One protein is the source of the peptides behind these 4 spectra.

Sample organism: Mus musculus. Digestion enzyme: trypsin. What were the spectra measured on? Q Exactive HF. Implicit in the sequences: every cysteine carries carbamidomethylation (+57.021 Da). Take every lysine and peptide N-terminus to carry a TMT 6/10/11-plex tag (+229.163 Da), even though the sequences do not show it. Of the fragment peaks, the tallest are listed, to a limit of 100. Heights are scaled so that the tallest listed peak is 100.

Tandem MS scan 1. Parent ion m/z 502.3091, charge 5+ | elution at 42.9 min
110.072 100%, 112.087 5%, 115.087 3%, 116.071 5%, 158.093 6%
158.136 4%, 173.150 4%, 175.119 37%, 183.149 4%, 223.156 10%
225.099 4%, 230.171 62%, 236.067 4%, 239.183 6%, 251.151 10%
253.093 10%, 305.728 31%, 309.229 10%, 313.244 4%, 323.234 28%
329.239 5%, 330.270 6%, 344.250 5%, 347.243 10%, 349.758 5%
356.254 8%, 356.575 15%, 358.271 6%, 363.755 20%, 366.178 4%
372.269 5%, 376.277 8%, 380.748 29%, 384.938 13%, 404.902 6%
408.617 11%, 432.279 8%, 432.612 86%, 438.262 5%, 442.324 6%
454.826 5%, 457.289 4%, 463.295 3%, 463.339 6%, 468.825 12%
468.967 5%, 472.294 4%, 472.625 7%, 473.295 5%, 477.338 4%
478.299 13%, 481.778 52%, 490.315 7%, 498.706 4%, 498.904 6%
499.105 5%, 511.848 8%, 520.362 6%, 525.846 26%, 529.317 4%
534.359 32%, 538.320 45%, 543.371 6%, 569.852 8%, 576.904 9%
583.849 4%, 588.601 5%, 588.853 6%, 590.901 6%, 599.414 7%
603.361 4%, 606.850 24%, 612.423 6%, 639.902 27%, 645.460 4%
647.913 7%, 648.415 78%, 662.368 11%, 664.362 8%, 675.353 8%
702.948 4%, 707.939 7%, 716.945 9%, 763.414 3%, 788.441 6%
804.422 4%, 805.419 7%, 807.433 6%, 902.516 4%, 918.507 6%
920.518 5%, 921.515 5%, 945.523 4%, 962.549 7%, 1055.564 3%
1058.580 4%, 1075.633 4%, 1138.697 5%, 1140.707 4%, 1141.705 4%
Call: RKPLNIDHLSDDKLR, 99%
Fragment assignments:
175.119: y1
645.460: y3
323.234: y3^2+
380.748: y4^2+
438.262: y5^2+
962.549: y6
481.778: y6^2+
1075.633: y7
538.320: y7^2+
606.850: y8^2+
404.902: y8^3+
664.362: y9^2+
372.269: b2^2+
477.338: b4^2+
534.359: b5^2+
356.575: b5^3+
590.901: b6^2+
648.415: b7^2+
432.612: b7^3+
716.945: b8^2+
478.299: b8^3+
158.093: y1-NH3
945.523: y6-NH3
529.317: y7-H2O^2+
363.755: b2-NH3^2+
468.825: b4-NH3^2+
525.846: b5-NH3^2+
639.902: b7-NH3^2+
707.939: b8-H2O^2+
498.706: prec-H2O^5+
498.904: prec-NH3^5+
223.156: int HL-CO
225.099: int DH-CO
251.151: int HL
253.093: int DH
366.178: int IDH
473.295: int DK
675.353: int SDDK
110.072: immonium H
112.087: immonium R-NH3
230.171: tag ion
499.105: prec-NH3^5+ M+1

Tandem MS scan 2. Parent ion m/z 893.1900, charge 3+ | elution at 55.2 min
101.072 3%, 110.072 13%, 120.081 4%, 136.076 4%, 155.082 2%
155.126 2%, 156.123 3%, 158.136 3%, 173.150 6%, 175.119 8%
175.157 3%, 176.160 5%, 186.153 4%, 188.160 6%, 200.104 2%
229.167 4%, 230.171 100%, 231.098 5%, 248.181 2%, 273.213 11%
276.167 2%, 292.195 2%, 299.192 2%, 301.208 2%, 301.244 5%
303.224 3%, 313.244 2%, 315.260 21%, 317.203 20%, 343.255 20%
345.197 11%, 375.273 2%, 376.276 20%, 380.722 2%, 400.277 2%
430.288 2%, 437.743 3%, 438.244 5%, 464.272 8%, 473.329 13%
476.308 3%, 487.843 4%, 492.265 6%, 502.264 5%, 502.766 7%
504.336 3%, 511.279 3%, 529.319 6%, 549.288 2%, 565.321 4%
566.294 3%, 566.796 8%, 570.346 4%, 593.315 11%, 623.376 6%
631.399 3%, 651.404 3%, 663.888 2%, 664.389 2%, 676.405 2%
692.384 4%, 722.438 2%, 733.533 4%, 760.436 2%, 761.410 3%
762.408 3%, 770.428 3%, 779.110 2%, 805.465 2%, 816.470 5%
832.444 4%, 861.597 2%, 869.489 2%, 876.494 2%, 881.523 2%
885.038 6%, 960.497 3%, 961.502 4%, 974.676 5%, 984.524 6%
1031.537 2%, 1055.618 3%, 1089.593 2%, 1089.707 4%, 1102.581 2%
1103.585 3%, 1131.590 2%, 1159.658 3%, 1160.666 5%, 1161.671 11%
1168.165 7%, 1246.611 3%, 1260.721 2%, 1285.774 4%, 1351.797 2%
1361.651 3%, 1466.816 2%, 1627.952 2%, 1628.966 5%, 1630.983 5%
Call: IPEGEKVDFDDIQKK, 90%
Fragment assignments:
376.276: y1
733.533: y2
861.597: y3
974.676: y4
487.843: y4^2+
1089.707: y5
1351.797: y7
676.405: y7^2+
1466.816: y8
1168.165: y14^2+
779.110: y14^3+
343.255: b1
663.888: b8^2+
1159.658: y14-NH3^2+
315.260: a1
101.072: immonium Q
120.081: immonium F
230.171: tag ion
664.389: b8^2+ M+1

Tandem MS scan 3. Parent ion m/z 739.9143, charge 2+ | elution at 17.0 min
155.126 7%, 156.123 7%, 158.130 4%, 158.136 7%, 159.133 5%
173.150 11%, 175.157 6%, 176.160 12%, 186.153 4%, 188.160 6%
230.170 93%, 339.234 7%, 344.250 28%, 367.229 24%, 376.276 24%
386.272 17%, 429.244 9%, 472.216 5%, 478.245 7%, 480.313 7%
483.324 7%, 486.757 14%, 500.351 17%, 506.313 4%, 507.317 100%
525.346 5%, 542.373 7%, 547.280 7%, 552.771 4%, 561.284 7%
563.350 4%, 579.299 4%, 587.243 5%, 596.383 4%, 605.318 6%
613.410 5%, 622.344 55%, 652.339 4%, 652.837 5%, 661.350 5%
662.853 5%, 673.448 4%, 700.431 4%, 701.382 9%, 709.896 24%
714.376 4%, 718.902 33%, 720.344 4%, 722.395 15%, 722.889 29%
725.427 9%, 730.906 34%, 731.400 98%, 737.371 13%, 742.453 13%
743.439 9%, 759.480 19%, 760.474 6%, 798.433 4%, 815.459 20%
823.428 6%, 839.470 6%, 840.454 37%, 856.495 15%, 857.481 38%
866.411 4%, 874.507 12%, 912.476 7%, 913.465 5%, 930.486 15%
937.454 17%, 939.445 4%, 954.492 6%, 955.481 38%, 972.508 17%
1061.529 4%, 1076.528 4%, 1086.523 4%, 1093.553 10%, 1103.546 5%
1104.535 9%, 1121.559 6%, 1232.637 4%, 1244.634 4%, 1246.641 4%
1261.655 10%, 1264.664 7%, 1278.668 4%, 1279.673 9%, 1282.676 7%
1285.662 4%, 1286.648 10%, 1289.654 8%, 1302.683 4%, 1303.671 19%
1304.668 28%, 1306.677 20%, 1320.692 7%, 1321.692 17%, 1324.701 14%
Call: RRAEDDMK, 99%
Fragment assignments:
376.276: y1
507.317: y2
622.344: y3
737.371: y4
866.411: y5
937.454: y6
1093.553: y7
547.280: y7^2+
386.272: b1
542.373: b2
613.410: b3
742.453: b4
857.481: b5
429.244: b5^2+
972.508: b6
486.757: b6^2+
1103.546: b7
605.318: y3-NH3
720.344: y4-NH3
1076.528: y7-NH3
525.346: b2-NH3
596.383: b3-NH3
725.427: b4-NH3
839.470: b5-H2O
840.454: b5-NH3
954.492: b6-H2O
955.481: b6-NH3
478.245: b6-NH3^2+
1086.523: b7-NH3
730.906: prec-H2O^2+
731.400: prec-NH3^2+
472.216: int RAED
230.170: tag ion

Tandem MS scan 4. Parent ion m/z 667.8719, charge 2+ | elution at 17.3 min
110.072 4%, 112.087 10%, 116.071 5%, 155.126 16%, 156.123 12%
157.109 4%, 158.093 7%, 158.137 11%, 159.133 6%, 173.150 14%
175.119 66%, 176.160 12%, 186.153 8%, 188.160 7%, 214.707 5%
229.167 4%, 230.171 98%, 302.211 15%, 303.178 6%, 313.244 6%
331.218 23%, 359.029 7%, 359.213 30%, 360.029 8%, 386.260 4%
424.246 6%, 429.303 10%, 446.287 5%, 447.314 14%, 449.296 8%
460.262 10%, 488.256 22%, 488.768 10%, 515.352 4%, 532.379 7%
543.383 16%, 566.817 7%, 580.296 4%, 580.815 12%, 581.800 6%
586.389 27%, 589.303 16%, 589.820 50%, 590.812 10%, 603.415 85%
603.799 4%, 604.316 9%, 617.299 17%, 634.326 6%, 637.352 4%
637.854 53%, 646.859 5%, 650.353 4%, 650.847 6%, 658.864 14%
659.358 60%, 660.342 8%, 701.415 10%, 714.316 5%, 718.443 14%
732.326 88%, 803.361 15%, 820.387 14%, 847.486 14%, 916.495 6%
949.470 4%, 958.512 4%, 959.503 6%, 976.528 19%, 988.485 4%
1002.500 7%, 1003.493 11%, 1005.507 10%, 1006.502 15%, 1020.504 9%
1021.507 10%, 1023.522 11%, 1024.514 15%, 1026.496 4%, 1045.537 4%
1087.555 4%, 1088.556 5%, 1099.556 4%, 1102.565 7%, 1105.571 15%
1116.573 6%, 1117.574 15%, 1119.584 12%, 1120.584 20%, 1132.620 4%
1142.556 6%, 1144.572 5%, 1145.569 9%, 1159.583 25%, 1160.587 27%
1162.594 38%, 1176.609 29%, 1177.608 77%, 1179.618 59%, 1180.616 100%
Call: EEEDAKR, 99%
Fragment assignments:
175.119: y1
532.379: y2
603.415: y3
718.443: y4
847.486: y5
424.246: y5^2+
976.528: y6
488.768: y6^2+
359.213: b1
488.256: b2
617.299: b3
732.326: b4
803.361: b5
580.815: b6^2+
157.109: y1-H2O
158.093: y1-NH3
515.352: y2-NH3
586.389: y3-NH3
701.415: y4-NH3
958.512: y6-H2O
959.503: y6-NH3
714.316: b4-H2O
331.218: a1
460.262: a2
589.303: a3
658.864: prec-H2O^2+
659.358: prec-NH3^2+
112.087: immonium R-NH3
230.171: tag ion

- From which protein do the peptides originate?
  Troponin T, fast skeletal muscle (Tnnt3, Q9QZ47).

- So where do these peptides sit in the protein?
  IPEGEKVDFDDIQKK (62-76), EEEDAKR (143-149), RRAEDDMK (149-156), RKPLNIDHLSDDKLR (197-211).

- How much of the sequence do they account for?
  44 out of 272 residues (16%).